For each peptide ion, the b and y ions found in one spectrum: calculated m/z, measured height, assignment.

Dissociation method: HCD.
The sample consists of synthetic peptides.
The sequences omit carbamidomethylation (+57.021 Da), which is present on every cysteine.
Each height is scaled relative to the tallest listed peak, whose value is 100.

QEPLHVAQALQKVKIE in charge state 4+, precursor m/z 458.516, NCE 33
148.060 100 y1
258.108 10 b2
261.145 29 y2
389.239 44 y3
455.273 68 y12+++
464.795 9 y8++
488.308 37 y4
492.968 20 y13+++
525.319 47 y14+++
528.824 16 y9++
564.343 40 y10++
613.877 25 y11++
616.403 50 y5
682.406 33 y12++
744.461 28 y6
857.545 15 y7
928.583 13 y8
1127.678 7 y10

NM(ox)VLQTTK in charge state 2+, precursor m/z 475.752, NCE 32
147.113 35 y1
248.160 16 y2
262.086 63 b2
349.208 27 y3
361.154 14 b3
477.267 28 y4
590.351 100 y5
689.419 80 y6
836.455 3 y7

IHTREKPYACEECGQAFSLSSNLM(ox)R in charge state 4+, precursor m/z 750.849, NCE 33
175.119 30 y1
251.150 30 b2
322.154 7 y2
435.238 9 y3
549.281 14 y4
628.814 8 b10++
636.313 40 y5
644.289 12 b16+++
693.335 14 b11++
723.345 100 y6
757.856 47 b12++
765.437 21 b6
836.429 30 y7
837.872 27 b13++
866.383 30 b14++
917.416 10 y23+++
923.461 52 y8
930.412 71 b15++
965.930 42 b16++
1096.590 12 b9

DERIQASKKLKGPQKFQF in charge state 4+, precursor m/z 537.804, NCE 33
166.086 100 y1
201.093 2 b3++
245.077 9 b2
294.145 3 y2
321.664 10 b5++
357.182 3 b6++
397.713 7 y6++
401.178 8 b3
433.258 8 b11+++
450.275 4 y11+++
479.286 4 y12+++
484.616 3 b13+++
514.262 11 b4
527.302 22 b14+++
528.793 20 b9++
546.814 5 y9++
569.308 5 y4
570.000 11 b15+++
585.336 15 b10++
610.861 14 y10++
619.023 20 b16+++
642.321 10 b5
649.383 11 b11++
661.709 34 b17+++
674.909 7 y11++
677.894 7 b12++
678.393 4 y17+++
713.358 12 b6
718.425 6 y12++
753.943 5 y13++
790.449 4 b14++
800.390 8 b7
851.441 5 y7
928.485 6 b8

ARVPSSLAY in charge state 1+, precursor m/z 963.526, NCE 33
228.146 80 b2
327.214 60 b3
511.299 22 b5
598.331 18 b6
637.319 100 y6
711.415 21 b7
736.388 18 y7
782.452 58 b8

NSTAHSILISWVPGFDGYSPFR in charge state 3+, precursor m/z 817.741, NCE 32
175.119 7 y1
419.240 6 y3
506.272 7 y4
511.226 5 b5
571.767 40 y10++
598.258 6 b6
621.301 2 y11++
669.336 4 y5
711.342 12 b7
726.357 34 y6
824.426 28 b8
841.384 11 y7
937.510 22 b9
988.452 8 y8
1024.542 15 b10
1045.474 19 y9
1142.526 100 y10
1210.621 4 b11
1241.595 2 y11
1309.690 5 b12

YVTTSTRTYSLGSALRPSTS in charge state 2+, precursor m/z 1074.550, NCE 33
207.098 5 y2
263.139 25 b2
294.130 4 y3
364.187 9 b3
391.182 40 y4
547.283 8 y5
660.367 4 y6
748.397 7 y14++
798.921 7 y15++
809.415 16 b7
842.437 7 y16++
875.458 22 y9
879.463 100 b16++
892.961 6 y17++
943.484 7 y18++
971.505 7 b18++
988.542 14 y10
1022.029 23 b19++
1075.574 46 y11
1160.558 6 b10
1238.638 18 y12
1273.642 6 b11
1339.685 27 y13
1417.696 6 b13
1488.733 8 b14
1601.817 5 b15

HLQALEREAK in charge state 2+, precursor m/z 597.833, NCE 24
147.113 27 y1
218.150 24 y2
251.150 96 b2
379.209 8 b3
424.741 7 b7++
472.762 7 y8++
503.294 10 y4
524.780 38 b9++
529.304 23 y9++
632.336 8 y5
692.373 8 b6
816.457 31 y7
944.516 100 y8
977.516 14 b8
1048.553 8 b9
1057.600 24 y9

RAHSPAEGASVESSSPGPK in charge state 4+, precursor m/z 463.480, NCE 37
147.113 34 y1
244.166 43 y2
301.187 20 y3
310.667 28 b6++
365.204 17 b3
375.188 47 b7++
394.693 15 y8++
398.240 93 y4
403.699 100 b8++
439.217 44 b9++
452.236 33 b4
482.733 24 b10++
485.272 16 y5
572.304 23 y6
659.336 63 y7
788.378 33 y8
806.390 16 b8
877.427 14 b9
964.460 14 b10